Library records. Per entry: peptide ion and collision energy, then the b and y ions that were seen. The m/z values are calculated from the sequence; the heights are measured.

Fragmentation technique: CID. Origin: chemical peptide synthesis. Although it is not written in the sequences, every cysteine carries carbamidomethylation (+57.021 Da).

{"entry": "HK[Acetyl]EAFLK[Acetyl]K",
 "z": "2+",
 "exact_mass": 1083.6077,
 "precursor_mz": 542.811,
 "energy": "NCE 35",
 "mz_array": [308.172,317.218,430.302,437.214,469.758,474.282,508.251,577.371,648.408,655.320,768.404,777.451,938.509,947.556],
 "intensity_array": [589,320,130,50,50,240,80,130,340,190,480,999,529,549],
 "assignment": ["b2","y2","y3","b3","b7(2+)","y7(2+)","b4","y4","y5","b5","b6","y6","b7","y7"]}

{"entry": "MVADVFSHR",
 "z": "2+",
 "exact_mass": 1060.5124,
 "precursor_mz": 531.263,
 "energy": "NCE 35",
 "mz_array": [175.119,231.116,302.153,312.178,323.177,380.690,399.210,416.209,417.180,444.208,465.743,516.249,546.278,645.347,663.317,750.349,760.374,831.411,887.408,930.479],
 "intensity_array": [90,260,90,80,60,40,270,819,190,10,260,190,659,340,30,20,310,999,40,60],
 "assignment": ["y1","b2","b3","y2","y5(2+)","y6(2+)","y3","y7(2+)","b4","b8(2+)","y8(2+)","b5","y4","y5","b6","b7","y6","y7","b8","y8"]}

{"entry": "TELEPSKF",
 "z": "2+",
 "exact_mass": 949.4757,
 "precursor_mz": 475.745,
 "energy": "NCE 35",
 "mz_array": [166.086,231.098,239.637,294.181,344.182,360.700,381.213,393.206,425.221,607.309,657.309,720.393,785.404],
 "intensity_array": [130,619,40,80,200,60,40,110,20,230,30,999,190],
 "assignment": ["y1","b2","y4(2+)","y2","b3","y6(2+)","y3","b7(2+)","y7(2+)","y5","b6","y6","b7"]}

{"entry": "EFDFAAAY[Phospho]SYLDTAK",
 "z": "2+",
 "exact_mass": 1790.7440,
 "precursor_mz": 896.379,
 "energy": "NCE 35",
 "mz_array": [319.198,392.145,399.206,434.225,520.720,539.214,547.309,591.758,610.251,627.276,681.288,700.810,710.372,752.325,758.324,797.404,831.858,995.355,1040.434,1082.387,1111.471,1182.508,1245.450,1253.545,1358.534,1400.613,1473.561,1515.640,1574.609,1645.646],
 "intensity_array": [30,30,10,140,10,30,100,30,160,20,150,80,120,140,40,360,60,140,659,50,829,999,40,350,120,80,30,40,20,30],
 "assignment": ["y3","b3","y7(2+)","y4","y8(2+)","b4","y5","y10(2+)","b5","y11(2+)","b6","y12(2+)","y6","b7","y13(2+)","y7","y14(2+)","b8","y8","b9","y9","y10","b10","y11","b11","y12","b12","y13","b13","b14"]}

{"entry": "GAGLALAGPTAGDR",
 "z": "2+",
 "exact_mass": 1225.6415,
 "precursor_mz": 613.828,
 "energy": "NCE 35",
 "mz_array": [299.171,347.167,370.208,418.204,483.293,521.288,549.799,554.330,673.326,744.363,809.452,857.448,880.489,928.485,1052.537],
 "intensity_array": [30,50,100,20,240,20,20,529,999,500,10,250,40,180,20],
 "assignment": ["b4","y3","b5","y4","b6","y11(2+)","y12(2+)","b7","y7","y8","b10","y9","b11","y10","b13"]}

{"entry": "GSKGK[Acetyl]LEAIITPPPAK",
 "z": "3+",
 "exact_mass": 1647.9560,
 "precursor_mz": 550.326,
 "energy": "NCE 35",
 "mz_array": [255.158,273.156,305.682,315.203,362.224,371.708,407.227,412.255,418.766,454.284,463.769,500.283,509.308,518.805,520.311,570.835,610.356,613.367,619.361,660.400,667.888,688.911,723.440,742.409,751.932,752.958,813.446,836.524,907.561,926.531,1039.615],
 "intensity_array": [40,30,70,10,90,10,100,40,40,130,579,40,799,10,999,619,829,50,20,50,20,10,420,70,70,20,100,50,10,170,30],
 "assignment": ["y5(2+)","b3","y6(2+)","y3","y7(2+)","b7(2+)","b8(2+)","y4","y8(2+)","y9(2+)","b9(2+)","b5","y5","y10(2+)","b10(2+)","b11(2+)","y6","b6","b12(2+)","y12(2+)","b13(2+)","y13(2+)","y7","b7","b15(2+)","y14(2+)","b8","y8","y9","b9","b10"]}

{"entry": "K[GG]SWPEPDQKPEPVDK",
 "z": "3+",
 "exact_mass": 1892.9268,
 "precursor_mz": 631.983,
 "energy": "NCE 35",
 "mz_array": [258.632,262.140,294.155,330.177,342.682,361.208,371.680,406.729,420.206,458.261,470.759,477.719,516.257,528.272,576.798,587.304,605.796,613.309,641.320,654.323,684.356,689.846,718.844,742.352,767.370,782.886,812.451,816.904,826.402,839.405,874.418,940.510,954.432,1082.490,1152.589,1210.585],
 "intensity_array": [10,30,10,140,30,10,20,40,10,170,190,20,390,30,999,100,50,390,10,30,519,609,50,310,20,440,50,50,160,30,180,40,210,40,20,10],
 "assignment": ["b3(2+)","y2","y5(2+)","b2","y6(2+)","y3","b5(2+)","y7(2+)","b6(2+)","y4","y8(2+)","b7(2+)","b3","y9(2+)","y10(2+)","y5","b9(2+)","b4","y11(2+)","b10(2+)","y6","y12(2+)","b11(2+)","b5","b12(2+)","y13(2+)","y7","b13(2+)","y14(2+)","b6","b14(2+)","y8","b7","b8","y10","b9"]}